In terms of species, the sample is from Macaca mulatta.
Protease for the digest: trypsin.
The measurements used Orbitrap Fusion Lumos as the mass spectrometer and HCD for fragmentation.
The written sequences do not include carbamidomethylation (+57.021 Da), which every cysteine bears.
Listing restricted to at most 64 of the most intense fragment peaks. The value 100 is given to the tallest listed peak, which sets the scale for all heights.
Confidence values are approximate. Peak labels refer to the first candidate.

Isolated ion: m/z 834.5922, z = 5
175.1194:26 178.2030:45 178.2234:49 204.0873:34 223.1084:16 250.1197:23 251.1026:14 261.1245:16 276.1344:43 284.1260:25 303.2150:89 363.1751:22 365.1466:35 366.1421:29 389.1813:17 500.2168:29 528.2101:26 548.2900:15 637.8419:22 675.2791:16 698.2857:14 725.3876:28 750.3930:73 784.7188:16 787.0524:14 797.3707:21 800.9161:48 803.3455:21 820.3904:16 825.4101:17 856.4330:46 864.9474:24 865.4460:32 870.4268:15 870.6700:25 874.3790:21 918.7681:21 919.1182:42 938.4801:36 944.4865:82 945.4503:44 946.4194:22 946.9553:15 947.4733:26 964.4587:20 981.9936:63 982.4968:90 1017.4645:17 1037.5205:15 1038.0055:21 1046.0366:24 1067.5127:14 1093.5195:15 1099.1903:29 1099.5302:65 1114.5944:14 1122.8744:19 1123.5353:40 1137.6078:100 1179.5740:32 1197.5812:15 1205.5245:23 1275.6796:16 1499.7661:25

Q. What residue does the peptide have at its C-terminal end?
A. That is arginine (R).

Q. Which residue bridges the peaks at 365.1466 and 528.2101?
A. It works out to 163.0635, which fits tyrosine (Y) (residue mass 163.0633).

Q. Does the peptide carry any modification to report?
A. Negative.

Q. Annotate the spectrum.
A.
- y1+, 175.12
- a2+, 223.11
- b2+, 251.10
- internal YP, 261.12
- internal FQ, 276.13
- y2+, 303.22
- b3+, 365.15
- internal PYQ, 389.18
- a4+, 500.22
- b4+, 528.21
- y10++, 637.84
- b5+, 675.28
- y12++, 750.39
- y13++, 800.92
- b6+, 803.35
- y14-NH3++, 856.43
- y14++, 864.95
- y14++ 13C, 865.45
- b7+, 874.38
- y15++, 938.48
- y16++, 981.99
- y16++ 13C, 982.50
- y17-NH3++, 1037.52
- y26+++, 1099.19
- y26+++ 13C, 1099.53
- y27+++, 1122.87
- y9+, 1137.61
- y12+, 1499.77

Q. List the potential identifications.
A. YSNYFQAPSDYRYYPYQSFQTPQHPSFLFQDKR
Assignment confidence: 99%